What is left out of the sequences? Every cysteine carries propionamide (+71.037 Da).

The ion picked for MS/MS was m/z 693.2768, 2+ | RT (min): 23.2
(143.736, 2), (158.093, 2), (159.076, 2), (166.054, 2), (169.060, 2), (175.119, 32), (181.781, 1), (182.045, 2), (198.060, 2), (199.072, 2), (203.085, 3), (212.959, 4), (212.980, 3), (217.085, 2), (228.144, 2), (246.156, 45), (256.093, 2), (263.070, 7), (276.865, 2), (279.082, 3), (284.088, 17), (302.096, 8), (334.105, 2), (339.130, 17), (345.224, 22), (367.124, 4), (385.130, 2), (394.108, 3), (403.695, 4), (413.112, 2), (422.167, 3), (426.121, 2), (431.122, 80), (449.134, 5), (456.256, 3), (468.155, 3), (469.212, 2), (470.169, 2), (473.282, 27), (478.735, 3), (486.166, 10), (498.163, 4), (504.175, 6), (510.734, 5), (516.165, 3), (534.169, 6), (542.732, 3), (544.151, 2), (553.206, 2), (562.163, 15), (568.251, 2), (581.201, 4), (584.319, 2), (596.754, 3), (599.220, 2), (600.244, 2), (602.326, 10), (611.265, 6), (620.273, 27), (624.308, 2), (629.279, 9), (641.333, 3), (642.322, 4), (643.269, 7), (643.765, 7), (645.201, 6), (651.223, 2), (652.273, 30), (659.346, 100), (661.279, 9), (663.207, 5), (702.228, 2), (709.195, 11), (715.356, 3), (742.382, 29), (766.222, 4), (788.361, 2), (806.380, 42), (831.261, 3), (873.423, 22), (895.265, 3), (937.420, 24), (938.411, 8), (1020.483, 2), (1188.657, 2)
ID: EGDM[+15.9949]MM[+15.9949]GEQVAR, probability 0.99
PTMs: oxidation on M4 and oxidation on M6 | Calculated monoisotopic mass: 1384.5421 Da | Intensity explained: 71% | Bond coverage: 10 of 11 | Observed mass: 1384.539 Da | Order taken from the database: E1-G2
Fragment ions:
- 158.093: y1-NH3
- 159.076: a2
- 169.060: b2-H2O
- 175.119: y1
- 228.144: y2-H2O
- 246.156: y2
- 263.070: internal DM[+15.9949]
- 279.082: internal M[+15.9949]M
- 284.088: b3-H2O
- 302.096: b3
- 334.105: internal M[+15.9949]GE
- 345.224: y3
- 394.108: internal DM[+15.9949]M
- 403.695: y7++
- 426.121: internal M[+15.9949]MM[+15.9949]
- 431.122: b4-H2O
- 449.134: b4
- 456.256: y4-NH3
- 469.212: y8++
- 473.282: y4
- 510.734: y9-CH4SO++
- 542.732: y9++
- 562.163: b5-H2O
- 584.319: y5-H2O
- 600.244: y10++
- 602.326: y5
- 641.333: y6-H2O
- 642.322: y6-NH3
- 659.346: y6
- 661.279: precursor-CH4SO++
- 663.207: b6-CH4SO
- 709.195: b6-H2O
- 742.382: y7-CH4SO
- 766.222: b7-H2O
- 806.380: y7
- 873.423: y8-CH4SO
- 895.265: b8-H2O
- 937.420: y8

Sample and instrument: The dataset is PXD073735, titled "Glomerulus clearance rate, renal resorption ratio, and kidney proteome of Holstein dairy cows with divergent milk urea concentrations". The material is from Bos taurus. Proteolysis: trypsin. Source instrument: Q Exactive HF.